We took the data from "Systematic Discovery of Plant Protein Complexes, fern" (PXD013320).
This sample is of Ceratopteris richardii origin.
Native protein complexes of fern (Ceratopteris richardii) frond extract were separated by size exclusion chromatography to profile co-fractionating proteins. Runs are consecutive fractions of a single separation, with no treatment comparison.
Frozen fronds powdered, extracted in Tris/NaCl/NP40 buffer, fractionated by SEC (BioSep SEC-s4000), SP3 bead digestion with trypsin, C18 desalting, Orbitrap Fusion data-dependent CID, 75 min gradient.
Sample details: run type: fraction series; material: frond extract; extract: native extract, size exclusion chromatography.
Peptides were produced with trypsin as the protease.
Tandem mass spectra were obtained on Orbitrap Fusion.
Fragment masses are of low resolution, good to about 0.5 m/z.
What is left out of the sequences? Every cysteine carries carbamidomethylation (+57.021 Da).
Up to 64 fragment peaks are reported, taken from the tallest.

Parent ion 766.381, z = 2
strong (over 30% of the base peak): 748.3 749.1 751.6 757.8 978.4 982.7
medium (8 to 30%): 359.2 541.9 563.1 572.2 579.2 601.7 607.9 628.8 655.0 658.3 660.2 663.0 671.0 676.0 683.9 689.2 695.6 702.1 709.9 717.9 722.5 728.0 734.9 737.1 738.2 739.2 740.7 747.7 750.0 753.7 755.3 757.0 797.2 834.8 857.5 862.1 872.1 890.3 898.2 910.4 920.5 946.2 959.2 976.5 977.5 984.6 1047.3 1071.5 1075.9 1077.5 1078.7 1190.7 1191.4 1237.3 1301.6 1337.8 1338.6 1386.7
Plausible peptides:
1. GHFLTNWITEADK - 99%
Formula: C70H102N18O21
Monoisotopic mass: 1530.7467 Da
Explained intensity: 12%
Bonds covered: 4 of 12
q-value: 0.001
Residues the ladder does not order: G1-H2, N6-K13
Annotation: [(757.8, "parent-H2O++"), (976.5, "y8"), (1077.5, "y9"), (1078.7, "y9 isotope"), (1190.7, "y10"), (1337.8, "y11"), (1338.6, "y11 isotope")]